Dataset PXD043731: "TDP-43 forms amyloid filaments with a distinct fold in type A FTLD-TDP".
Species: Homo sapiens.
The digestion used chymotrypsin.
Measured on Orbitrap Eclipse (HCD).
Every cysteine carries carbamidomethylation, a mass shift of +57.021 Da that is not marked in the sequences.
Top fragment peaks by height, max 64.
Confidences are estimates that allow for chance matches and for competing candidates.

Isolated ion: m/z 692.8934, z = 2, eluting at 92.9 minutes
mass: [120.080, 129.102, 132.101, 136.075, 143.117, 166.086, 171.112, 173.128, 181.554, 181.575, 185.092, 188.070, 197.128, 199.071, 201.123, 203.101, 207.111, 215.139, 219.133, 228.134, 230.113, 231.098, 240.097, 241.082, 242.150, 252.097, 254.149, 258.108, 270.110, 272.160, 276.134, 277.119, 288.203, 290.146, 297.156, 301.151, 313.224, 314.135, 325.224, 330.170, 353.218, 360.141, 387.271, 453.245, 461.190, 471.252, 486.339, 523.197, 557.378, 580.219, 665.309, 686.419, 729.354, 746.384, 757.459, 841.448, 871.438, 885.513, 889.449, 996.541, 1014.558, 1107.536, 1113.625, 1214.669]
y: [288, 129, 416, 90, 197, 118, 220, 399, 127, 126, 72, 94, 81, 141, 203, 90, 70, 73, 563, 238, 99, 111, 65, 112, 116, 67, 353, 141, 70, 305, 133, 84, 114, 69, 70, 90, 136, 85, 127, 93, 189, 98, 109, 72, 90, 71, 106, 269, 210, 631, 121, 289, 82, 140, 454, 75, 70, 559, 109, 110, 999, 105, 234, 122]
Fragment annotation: 1014.558 (y9); 885.513 (y8); 757.459 (y7); 132.101 (y1); 173.128 (TV-CO internal); 254.149 (b3-H2O); 272.160 (b3); 686.419 (y6); 1113.625 (y10); 171.112 (b2); 557.378 (y5); 201.123 (TV internal); 143.117 (a2); 353.218 (b4-H2O); 258.108 (EQ internal); 1214.669 (y11); 288.203 (y2); 996.541 (y9-H2O); 387.271 (y3); 486.339 (y4); 230.113 (EQ-CO internal); 197.128 (LT-H2O internal); 215.139 (LT internal); 240.097 (EQ-H2O internal)
Hits:
#1 GLTVEQAEAVVRL (99%)
Mods: none
Chemical formula: C60H105N17O20
Monoisotopic mass: 1383.7722 Da
Matched intensity: 53%
Organism: Homo sapiens
Precursor neutral mass: 1383.772 Da